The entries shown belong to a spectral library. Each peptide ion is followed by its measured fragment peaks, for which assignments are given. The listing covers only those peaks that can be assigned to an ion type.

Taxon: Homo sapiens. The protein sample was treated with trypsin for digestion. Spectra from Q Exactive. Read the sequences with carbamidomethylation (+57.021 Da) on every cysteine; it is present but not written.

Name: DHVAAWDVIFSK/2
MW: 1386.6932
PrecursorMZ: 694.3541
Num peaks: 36
159.091 10 imm(W)
171.112 3 internal VA
185.166 5 internal VI-CO
187.107 2 internal DV-CO
207.114 2 internal FS-CO
209.141 3 internal HV-CO
213.159 4 internal VI
215.103 3 internal DV
216.135 6 y(2)-H2O
225.100 16 a(2)
233.166 3 internal IF-CO
234.144 16 y(2)
235.082 11 b(2)-H2O
235.108 2 internal FS
237.133 2 internal HV
242.150 4 internal VAA
253.093 100 b(2)
258.124 2 internal AW
261.160 3 internal IF
302.114 10 internal WD
328.185 2 internal DVI
334.148 5 b(3)-H2O
352.161 27 b(3)
363.197 2 y(3)-H2O
373.152 10 internal AWD
381.212 15 y(3)
405.184 2 b(4)-H2O
423.202 8 b(4)
472.215 3 internal AWDV
494.233 6 b(5)
494.307 4 y(4)
593.374 2 y(5)
680.306 4 b(6)
777.337 2 b(7)-H2O
795.348 8 b(7)
894.409 4 b(8)
ID confidence: 99%